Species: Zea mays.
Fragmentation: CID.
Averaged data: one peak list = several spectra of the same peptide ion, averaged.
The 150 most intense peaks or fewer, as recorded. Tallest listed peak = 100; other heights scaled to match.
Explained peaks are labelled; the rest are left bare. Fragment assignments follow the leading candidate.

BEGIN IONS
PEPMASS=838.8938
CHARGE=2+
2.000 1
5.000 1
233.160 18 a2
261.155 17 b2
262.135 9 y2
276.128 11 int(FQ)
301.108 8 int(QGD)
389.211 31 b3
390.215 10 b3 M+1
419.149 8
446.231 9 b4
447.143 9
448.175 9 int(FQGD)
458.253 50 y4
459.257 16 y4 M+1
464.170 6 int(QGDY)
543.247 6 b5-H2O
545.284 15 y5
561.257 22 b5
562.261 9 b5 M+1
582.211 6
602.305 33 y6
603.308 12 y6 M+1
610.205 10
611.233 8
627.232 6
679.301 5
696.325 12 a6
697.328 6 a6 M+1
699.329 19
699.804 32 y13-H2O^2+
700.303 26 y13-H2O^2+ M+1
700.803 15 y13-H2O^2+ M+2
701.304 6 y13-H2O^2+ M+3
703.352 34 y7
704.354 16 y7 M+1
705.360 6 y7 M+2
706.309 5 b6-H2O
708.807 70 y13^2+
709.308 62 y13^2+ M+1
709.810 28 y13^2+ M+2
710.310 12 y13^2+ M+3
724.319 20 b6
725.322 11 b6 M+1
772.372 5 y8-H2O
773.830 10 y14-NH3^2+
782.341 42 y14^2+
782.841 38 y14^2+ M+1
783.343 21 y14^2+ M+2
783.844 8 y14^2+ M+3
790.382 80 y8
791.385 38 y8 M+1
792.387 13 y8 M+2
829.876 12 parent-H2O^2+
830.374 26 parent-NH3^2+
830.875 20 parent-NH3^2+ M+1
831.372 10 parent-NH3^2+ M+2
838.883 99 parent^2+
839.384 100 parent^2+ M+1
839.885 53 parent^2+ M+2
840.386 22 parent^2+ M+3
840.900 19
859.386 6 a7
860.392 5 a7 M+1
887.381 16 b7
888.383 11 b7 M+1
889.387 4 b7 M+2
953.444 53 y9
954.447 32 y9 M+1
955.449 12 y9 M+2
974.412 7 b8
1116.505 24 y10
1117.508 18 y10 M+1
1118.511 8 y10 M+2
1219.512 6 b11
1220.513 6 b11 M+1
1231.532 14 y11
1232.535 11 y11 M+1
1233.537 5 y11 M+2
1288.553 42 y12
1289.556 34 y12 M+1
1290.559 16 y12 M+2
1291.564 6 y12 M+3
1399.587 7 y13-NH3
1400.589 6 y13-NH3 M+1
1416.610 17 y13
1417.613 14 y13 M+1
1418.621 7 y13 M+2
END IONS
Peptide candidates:
1. IFQGDYYSTGSPVDK | 99%
Molecular formula: C76H109N17O26; Calculated mass: 1675.7730 Da; Share of listed intensity explained: 95%; Backbone bonds with an ion: 12 of 14